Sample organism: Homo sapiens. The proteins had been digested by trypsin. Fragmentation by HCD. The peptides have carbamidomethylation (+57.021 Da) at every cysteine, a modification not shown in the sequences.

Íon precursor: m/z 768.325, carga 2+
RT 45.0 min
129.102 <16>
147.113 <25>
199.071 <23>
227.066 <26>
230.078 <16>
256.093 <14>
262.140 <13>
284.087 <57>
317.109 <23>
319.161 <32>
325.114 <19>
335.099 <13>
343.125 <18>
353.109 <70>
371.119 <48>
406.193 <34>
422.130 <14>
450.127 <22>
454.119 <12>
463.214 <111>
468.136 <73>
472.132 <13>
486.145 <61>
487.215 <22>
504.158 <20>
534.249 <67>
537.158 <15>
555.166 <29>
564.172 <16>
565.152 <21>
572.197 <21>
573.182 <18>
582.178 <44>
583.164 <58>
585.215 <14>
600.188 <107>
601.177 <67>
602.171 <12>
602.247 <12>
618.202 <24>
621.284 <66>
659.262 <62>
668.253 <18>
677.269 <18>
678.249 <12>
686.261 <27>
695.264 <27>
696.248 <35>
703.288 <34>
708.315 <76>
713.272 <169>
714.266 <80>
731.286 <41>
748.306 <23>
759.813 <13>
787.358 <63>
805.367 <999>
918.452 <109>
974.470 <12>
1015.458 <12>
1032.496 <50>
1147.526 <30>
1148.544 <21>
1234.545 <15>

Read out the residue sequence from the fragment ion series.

Taking the precursor at m/z 768.325 with its charge of 2+, we get a neutral mass of 1534.635 Da.

In the y series, reading runs from the C-terminus and begins at water plus a proton (19.018):
y1 147.113: +128.095 = K
y2 262.140: +115.027 = D
y3 319.161: +57.021 = G
y4 406.193: +87.032 = S
y5 463.214: +57.021 = G
y6 534.249: +71.035 = A
y7 621.284: +87.035 = S
y8 708.315: +87.031 = S
y9 805.367: +97.052 = P
y10 918.452: +113.085 = L/I
y11 1032.496: +114.044 = N
y12 1147.526: +115.030 = D
y13 1234.545: +87.019 = S
What remains between the final y ion and the whole peptide (MH+)? 301.10 = a gap that fits D + W (order open)

b series, N-terminal residue first, counted from a proton (1.007):
b? 504.158: +503.151 = a gap (residues unknown)
b? 618.202: +114.044 = N
b? 731.286: +113.084 = L/I

These steps get as far as <301.10>SDNLPSSAGSGDK, leaving the gaps open. Each L may be isoleucine.

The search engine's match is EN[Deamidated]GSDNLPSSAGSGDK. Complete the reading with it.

301.10 Da is EN[Deamidated]G, whose residues add up to 301.091.
Calculated mass 1534.638 Da; observed 1534.635 Da.

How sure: confident, 99%
Marked peaks:
805.367 → y9
713.272 → b7-H2O
463.214 → y5
918.452 → y10
600.188 → b6-H2O
708.315 → y8
534.249 → y6
601.177 → b6-NH3
621.284 → y7
787.358 → y9-H2O
486.145 → b5-H2O
284.087 → b3-H2O
1032.496 → y11
371.119 → b4-H2O
731.286 → b7
406.193 → y4
703.288 → a7
319.161 → y3
1147.526 → y12
227.066 → b2-H2O
147.113 → y1
618.202 → b6
317.109 → int. SDN
487.215 → int. PSSAGS
504.158 → b5
230.078 → int. DN
129.102 → y1-H2O
1234.545 → y13
262.140 → y2
759.813 → precursor-NH3++